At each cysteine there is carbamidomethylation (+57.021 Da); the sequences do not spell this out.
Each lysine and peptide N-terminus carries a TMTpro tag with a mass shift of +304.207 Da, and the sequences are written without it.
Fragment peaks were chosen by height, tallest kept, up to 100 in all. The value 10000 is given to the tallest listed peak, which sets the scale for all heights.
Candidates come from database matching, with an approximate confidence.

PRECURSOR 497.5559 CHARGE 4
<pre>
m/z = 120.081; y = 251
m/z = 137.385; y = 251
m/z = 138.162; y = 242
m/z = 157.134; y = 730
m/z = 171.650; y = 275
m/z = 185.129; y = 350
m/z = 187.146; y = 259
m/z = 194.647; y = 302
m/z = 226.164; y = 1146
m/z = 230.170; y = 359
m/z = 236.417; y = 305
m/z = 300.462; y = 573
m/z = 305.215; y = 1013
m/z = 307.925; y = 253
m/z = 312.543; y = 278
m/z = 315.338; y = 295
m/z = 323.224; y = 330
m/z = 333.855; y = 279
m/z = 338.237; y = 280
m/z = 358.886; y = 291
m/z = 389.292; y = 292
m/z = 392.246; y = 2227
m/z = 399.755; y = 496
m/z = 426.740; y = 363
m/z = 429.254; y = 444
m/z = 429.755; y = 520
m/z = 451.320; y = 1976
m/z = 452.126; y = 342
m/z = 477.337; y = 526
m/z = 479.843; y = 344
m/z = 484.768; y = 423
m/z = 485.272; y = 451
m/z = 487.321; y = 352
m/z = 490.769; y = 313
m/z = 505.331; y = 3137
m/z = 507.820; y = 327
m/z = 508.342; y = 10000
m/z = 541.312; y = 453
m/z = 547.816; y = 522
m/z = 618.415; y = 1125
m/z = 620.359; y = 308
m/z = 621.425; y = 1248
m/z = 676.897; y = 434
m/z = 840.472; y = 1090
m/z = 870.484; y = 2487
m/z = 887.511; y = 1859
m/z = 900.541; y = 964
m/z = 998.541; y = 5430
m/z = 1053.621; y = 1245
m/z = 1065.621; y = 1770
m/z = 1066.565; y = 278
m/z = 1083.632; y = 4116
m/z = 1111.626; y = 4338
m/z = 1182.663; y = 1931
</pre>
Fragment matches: 157.134 (int(LA-CO)), 185.129 (int(LA)), 226.164 (y1^2), 305.215 (whole tag), 392.246 (b1), 451.320 (y1), 477.337 (a2), 487.321 (b2-H2O), 505.331 (b2), 508.342 (y2), 618.415 (b3), 621.425 (y3), 870.484 (b5), 998.541 (b6), 1083.632 (a7), 1111.626 (b7), 1182.663 (b8)
Top candidate: SLLIDQLALAIGK and an aluminium ion in place of three protons (+23.958 Da), position not fixed by the fragments
Estimated confidence: 90%
Alternatives: none found
Precursor neutral mass: 1986.194 Da

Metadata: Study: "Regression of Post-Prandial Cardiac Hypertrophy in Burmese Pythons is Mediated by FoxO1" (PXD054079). This one is from Python bivittatus. The sample: material: heart ventricle tissue; mixed: pooled feeding timepoints (TMT multiplex). Protease: trypsin. Instrument for these spectra: Q Exactive HF-X. Fragment peaks have been charge-reduced to 1+ wherever their charge could be determined.